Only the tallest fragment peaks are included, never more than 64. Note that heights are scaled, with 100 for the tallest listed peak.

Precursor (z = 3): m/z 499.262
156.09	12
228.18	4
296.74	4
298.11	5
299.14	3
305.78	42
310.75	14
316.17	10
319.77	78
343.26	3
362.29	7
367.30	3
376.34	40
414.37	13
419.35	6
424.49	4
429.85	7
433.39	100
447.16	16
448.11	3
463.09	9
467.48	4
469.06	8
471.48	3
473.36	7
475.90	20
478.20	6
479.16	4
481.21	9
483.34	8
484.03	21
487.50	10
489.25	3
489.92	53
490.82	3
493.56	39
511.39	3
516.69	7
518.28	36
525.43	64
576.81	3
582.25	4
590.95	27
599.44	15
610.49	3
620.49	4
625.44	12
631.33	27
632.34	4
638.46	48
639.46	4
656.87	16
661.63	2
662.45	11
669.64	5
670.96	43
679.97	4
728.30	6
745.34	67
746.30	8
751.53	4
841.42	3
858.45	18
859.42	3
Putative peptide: (tmt)-LASHLNLAMC(cam)H
Conf.: near certain
Other possibilities: -
Mods: a TMT 6/10/11-plex tag on the N-terminus and carbamidomethylation on C10
Molecular formula: C61[13C]4H107N18[15N]O17S2
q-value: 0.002
Protein: Peptidyl-prolyl cis-trans isomerase FKBP4 (FKBP4, Q02790)
Location: 319-329
Taxon: Homo sapiens
Peptide ends: one end was not made by the enzyme
Explained peaks:
- y1, 156.09
- y2-H2O, 298.11
- y2, 316.17
- b4++, 319.77
- b1, 343.26
- b5++, 376.34
- b2, 414.37
- y7++, 429.85
- b6++, 433.39
- y3, 447.16
- y3 iso1, 448.11
- a3, 473.36
- b3-H2O, 483.34
- b7++, 489.92
- p-H2O+++, 493.56
- y4, 518.28
- b8++, 525.43
- b9++, 590.95
- b4-H2O, 620.49
- y5, 631.33
- y5 iso1, 632.34
- b4, 638.46
- b4 iso1, 639.46
- b10++, 670.96
- y6-NH3, 728.30
- y6, 745.34
- y6 iso1, 746.30
- b5, 751.53
- y7-NH3, 841.42
- y7, 858.45
- y7 iso1, 859.42

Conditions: Sample organism: Homo sapiens. Experimental condition: run type: fraction series; strain: Jurkat; material: cells; health: T-cell acute lymphoblastic leukemia cell line; time: 4 hours; tmt channels: vehicle (DMSO) x3, ALV1 1 µM, ALV2 1 µM; fraction: 10. Digestion was done with trypsin. Fragmentation was carried out by CID, with Orbitrap Fusion Lumos as the instrument. MS2 resolution: low (0.5 m/z tolerance).